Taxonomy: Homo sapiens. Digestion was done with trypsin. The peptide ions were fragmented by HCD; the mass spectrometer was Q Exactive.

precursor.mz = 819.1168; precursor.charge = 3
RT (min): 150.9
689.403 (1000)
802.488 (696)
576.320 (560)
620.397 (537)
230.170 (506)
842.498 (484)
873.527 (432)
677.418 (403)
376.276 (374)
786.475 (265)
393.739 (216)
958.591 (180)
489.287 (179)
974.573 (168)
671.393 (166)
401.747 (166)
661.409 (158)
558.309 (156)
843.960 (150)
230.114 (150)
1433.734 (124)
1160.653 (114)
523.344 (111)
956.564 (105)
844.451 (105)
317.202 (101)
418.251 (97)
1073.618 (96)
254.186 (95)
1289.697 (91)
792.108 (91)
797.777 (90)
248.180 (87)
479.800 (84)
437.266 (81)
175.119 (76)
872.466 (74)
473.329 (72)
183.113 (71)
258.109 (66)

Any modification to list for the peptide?
Yes, namely a TMT 6/10/11-plex tag on the N-terminus, oxidation on M14 and a TMT 6/10/11-plex tag on K19.

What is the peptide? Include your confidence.
[TMT6plex]-STASLLATQESDVM[Oxidation]VGPFK[TMT6plex] (probable)

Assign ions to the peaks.
230.11 internal-TQ; 230.17 whole tag; 258.11 internal-QE; 317.20 b1; 376.28 y1; 418.25 b2; 489.29 b3; 523.34 y2; 558.31 b4-H2O; 576.32 b4; 620.40 y3; 661.41 a5; 671.39 b5-H2O; 677.42 y4; 689.40 b5; 797.78 precursor-CH4SO^3; 802.49 b6; 873.53 b7; 956.56 b8-H2O; 958.59 y7-CH4SO; 974.57 b8; 1073.62 y8-CH4SO; 1160.65 y9-CH4SO; 1289.70 y10-CH4SO; 1433.73 b12

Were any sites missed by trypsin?
Missed cleavages: none.

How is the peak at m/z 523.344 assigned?
The peak at m/z 523.344 is assigned to y2, which represents the last 2 residues (FK), charge 1+.

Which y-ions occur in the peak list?
y1, y2, y3 and y4.

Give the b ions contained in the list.
b1, b2, b3, b4, b5, b6, b7, b8 and b12.